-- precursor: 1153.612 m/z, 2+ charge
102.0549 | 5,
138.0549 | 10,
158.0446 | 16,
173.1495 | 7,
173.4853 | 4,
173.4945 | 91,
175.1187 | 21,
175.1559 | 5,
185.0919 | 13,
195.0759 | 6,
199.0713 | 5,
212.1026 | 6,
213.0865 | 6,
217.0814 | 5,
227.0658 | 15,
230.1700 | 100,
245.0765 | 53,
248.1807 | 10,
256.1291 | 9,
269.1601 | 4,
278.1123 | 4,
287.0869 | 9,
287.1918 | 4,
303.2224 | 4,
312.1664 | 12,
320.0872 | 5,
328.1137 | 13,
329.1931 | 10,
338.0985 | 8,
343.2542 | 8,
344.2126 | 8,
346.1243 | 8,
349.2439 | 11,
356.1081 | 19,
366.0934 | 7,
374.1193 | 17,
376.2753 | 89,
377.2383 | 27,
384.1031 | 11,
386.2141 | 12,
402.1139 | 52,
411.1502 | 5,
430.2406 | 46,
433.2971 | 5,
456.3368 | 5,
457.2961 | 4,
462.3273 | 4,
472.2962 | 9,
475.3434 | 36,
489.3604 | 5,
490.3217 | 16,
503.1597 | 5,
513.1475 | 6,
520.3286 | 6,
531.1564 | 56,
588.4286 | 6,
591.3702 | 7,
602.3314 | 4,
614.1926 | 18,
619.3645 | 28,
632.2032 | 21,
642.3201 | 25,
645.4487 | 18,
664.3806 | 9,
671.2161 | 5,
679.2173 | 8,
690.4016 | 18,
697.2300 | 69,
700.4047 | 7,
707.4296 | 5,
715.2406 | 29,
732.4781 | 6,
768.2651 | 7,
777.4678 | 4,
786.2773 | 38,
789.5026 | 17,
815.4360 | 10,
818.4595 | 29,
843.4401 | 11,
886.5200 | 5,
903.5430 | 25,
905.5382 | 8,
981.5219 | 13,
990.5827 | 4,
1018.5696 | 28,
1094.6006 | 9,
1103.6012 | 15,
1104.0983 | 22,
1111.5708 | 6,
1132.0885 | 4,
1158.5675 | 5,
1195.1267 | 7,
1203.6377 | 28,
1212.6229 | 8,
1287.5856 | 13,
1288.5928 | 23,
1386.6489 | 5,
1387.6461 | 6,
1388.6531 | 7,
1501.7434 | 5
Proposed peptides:
1. [TMT6plex]-FLEAQYLTGGLIEPDTPGR (99%)
Molecular formula: C102[13C]4H165N24[15N]O32
Share of listed intensity explained: 25%
Cleavages seen: 12 of 18
Observed mass: 2305.209 Da
Order taken from the database: G9-E13, P14-D15, P17-G18
Peak identities:
mz,ion
175.1187,y1
329.1931,y3
430.2406,y4
642.3201,y6
1111.5708,y11
1212.6229,y12
377.2383,b1
490.3217,b2
619.3645,b3
690.4016,b4
818.4595,b5
981.5219,b6
1094.6006,b7
312.1664,y3-17
349.2439,a1
462.3273,a2
591.3702,a3
102.0549,imm E
230.1700,tag ion

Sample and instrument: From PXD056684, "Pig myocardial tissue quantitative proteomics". The specimen is from Sus scrofa domesticus. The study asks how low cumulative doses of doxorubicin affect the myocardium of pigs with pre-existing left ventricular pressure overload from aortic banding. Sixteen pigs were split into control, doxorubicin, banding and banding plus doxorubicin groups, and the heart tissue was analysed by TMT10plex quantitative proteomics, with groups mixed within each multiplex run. The sample: strain: Large White; material: myocardial tissue. The proteins underwent trypsin digestion. Setup: Orbitrap Fusion, HCD.